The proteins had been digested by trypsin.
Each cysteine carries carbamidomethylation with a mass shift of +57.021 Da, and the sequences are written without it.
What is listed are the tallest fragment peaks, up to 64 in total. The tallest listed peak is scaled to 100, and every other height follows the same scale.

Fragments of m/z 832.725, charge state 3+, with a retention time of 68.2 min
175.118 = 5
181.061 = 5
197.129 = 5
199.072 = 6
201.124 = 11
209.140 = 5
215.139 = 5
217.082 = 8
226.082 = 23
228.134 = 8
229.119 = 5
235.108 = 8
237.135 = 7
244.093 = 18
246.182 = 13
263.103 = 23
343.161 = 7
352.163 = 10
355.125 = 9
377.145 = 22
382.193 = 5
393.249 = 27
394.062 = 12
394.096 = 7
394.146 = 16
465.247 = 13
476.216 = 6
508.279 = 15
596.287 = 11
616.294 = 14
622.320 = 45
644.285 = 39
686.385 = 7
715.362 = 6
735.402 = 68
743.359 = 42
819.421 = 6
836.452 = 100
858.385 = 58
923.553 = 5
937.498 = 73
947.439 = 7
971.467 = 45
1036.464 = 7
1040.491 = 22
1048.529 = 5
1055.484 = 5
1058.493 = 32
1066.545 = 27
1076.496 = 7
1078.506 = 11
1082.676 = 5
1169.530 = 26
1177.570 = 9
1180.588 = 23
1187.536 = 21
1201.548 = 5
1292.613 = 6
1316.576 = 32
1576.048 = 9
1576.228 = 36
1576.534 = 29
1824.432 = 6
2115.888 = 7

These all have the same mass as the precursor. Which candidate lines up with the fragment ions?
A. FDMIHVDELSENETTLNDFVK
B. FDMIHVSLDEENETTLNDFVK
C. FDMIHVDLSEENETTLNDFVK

Answer: C
Matching the b and y ions to the spectrum gives 17 for A, 17 for B and 19 for C.

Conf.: 99%
What each peak is: 197.129 y3++, 199.072 internal SE-H2O, 201.124 internal LS, 209.140 internal HV-CO, 215.139 internal TL, 217.082 internal SE, 226.082 internal EN-H2O, 228.134 internal LN, 229.119 internal DL, 235.108 a2, 237.135 internal HV, 244.093 internal EN, 246.182 y2, 263.103 b2, 343.161 internal LND, 352.163 internal HVD, 377.145 internal NDF, 382.193 internal MIH, 393.249 y3, 394.146 b3, 465.247 internal IHVD, 476.216 internal NDFV, 508.279 y4, 616.294 a5, 622.320 y5, 644.285 b5, 715.362 a6, 735.402 y6, 743.359 b6, 819.421 y7-NH3, 836.452 y7, 858.385 b7, 937.498 y8, 971.467 b8, 1040.491 b9-H2O, 1048.529 y9-H2O, 1058.493 b9, 1066.545 y9, 1169.530 b10-H2O, 1180.588 y10, 1187.536 b10, 1292.613 y11-NH3, 1316.576 b11